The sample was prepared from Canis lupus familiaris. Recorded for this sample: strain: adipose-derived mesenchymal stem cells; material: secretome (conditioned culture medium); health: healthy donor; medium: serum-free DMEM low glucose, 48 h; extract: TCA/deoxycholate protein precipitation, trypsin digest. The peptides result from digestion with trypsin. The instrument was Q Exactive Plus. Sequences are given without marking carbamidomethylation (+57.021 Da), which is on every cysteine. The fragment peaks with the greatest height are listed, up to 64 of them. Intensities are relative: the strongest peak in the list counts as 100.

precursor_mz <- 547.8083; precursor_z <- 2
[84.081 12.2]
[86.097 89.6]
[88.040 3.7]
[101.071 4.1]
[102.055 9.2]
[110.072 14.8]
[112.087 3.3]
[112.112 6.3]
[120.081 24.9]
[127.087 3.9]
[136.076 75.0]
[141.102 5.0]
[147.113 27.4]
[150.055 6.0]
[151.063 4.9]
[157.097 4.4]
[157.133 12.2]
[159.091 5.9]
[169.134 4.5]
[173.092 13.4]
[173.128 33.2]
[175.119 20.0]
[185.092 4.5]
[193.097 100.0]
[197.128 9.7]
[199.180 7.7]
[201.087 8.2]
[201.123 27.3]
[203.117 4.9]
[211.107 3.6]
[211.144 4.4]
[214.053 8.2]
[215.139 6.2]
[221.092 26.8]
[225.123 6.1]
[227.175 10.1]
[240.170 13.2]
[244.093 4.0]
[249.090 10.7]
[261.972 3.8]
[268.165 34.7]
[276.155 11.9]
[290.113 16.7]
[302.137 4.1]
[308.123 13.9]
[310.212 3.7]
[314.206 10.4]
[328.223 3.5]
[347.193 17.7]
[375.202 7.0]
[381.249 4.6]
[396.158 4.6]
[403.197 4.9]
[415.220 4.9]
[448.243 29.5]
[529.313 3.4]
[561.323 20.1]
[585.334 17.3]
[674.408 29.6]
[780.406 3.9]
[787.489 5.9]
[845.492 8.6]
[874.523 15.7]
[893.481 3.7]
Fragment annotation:
* 84.081 = Imm-K-NH3
* 86.097 = Imm-L/I
* 102.055 = Imm-E
* 136.076 = Imm-Y
* 147.113 = y1
* 173.092 = internal TA
* 173.128 = internal SI-CO
* 193.097 = a2
* 197.128 = internal LT-H2O
* 199.180 = internal IL-CO
* 201.087 = internal AE
* 201.123 = internal SI
* 215.139 = internal LT
* 221.092 = b2
* 227.175 = internal IL
* 276.155 = y2
* 290.113 = b3-H2O
* 302.137 = internal TAE
* 308.123 = b3
* 310.212 = internal LLT-H2O
* 314.206 = internal SIL
* 328.223 = internal LLT
* 347.193 = y3
* 403.197 = b4-H2O
* 415.220 = internal LTAE
* 448.243 = y4
* 561.323 = y5
* 674.408 = y6
* 787.489 = y7
* 874.523 = y8
Ranked matches:
- GYSILLTAEK - 0.99
Calculated mass: 1093.6019 Da; Precursor mass error: +0.1 ppm; Intensity explained: 70%; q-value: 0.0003; Protein: Tenascin (TNC, A0A8I3NFV4)